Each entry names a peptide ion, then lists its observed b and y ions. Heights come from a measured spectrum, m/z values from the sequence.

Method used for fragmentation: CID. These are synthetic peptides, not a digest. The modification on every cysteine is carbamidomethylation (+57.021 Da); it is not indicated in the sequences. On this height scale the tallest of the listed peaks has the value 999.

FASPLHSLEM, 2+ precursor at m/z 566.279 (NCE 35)
219.113|220 = b2
279.101|140 = y2
306.145|140 = b3
308.642|20 = y5^2
370.690|20 = b7^2
392.185|220 = y3
403.198|30 = b4
413.710|100 = y7^2
427.232|140 = b8^2
457.226|330 = y8^2
479.217|390 = y4
491.753|400 = b9^2
492.745|999 = y9^2
516.282|160 = b5
616.276|80 = y5
653.341|90 = b6
729.360|50 = y6
740.373|30 = b7
826.413|400 = y7
853.457|290 = b8
913.445|460 = y8
982.499|480 = b9
984.482|160 = y9

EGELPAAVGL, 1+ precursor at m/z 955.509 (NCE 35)
429.198|10 = b4
527.319|430 = y6
597.288|30 = b6
640.403|80 = y7
668.325|190 = b7
767.393|999 = b8
769.445|30 = y8
824.415|180 = b9

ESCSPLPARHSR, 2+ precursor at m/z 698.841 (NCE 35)
262.151|30 = y2
362.204|40 = y6^2
377.113|20 = b3
399.210|120 = y3
418.746|10 = y7^2
467.272|100 = y8^2
510.789|110 = y9^2
561.197|20 = b5
568.269|20 = b10^2
590.804|30 = y10^2
611.785|40 = b11^2
626.348|60 = y5
634.320|999 = y11^2
674.281|90 = b6
723.401|50 = y6
933.538|20 = y8
998.472|90 = b9
1135.531|40 = b10
1222.563|100 = b11

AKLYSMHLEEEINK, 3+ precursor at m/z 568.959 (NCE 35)
200.139|60 = b2
261.156|20 = y2
313.223|30 = b3
374.240|20 = y3
416.213|40 = b7^2
437.729|20 = y7^2
472.755|20 = b8^2
476.287|20 = b4
503.282|30 = y4
506.259|40 = y8^2
537.276|30 = b9^2
563.319|20 = b5
601.797|10 = b10^2
615.295|80 = y10^2
632.325|60 = y5
666.319|50 = b11^2
694.359|10 = b6
696.827|330 = y11^2
722.861|20 = b12^2
753.369|999 = y12^2
761.368|90 = y6
779.882|20 = b13^2
831.418|30 = b7
874.452|70 = y7
1011.511|20 = y8

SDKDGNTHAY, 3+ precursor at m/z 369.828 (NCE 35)
182.081|258 = y1
203.066|709 = b2
252.108|32 = b5^2
253.118|129 = y2
303.138|97 = y5^2
309.130|129 = b6^2
331.648|64 = y6^2
390.177|64 = y3
428.183|193 = b8^2
446.188|161 = b4
453.209|999 = y8^2
463.702|419 = b9^2
491.225|322 = y4
503.210|97 = b5
510.723|644 = y9^2

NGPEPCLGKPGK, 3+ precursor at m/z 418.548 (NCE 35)
172.072|86 = b2
301.187|17 = y3
380.213|362 = y7^2
398.167|52 = b4
429.282|740 = y4
477.229|34 = b9^2
486.303|52 = y5
493.260|172 = y9^2
541.787|999 = y10^2
554.266|17 = b11^2
570.298|224 = y11^2
599.388|34 = y6
856.471|17 = y8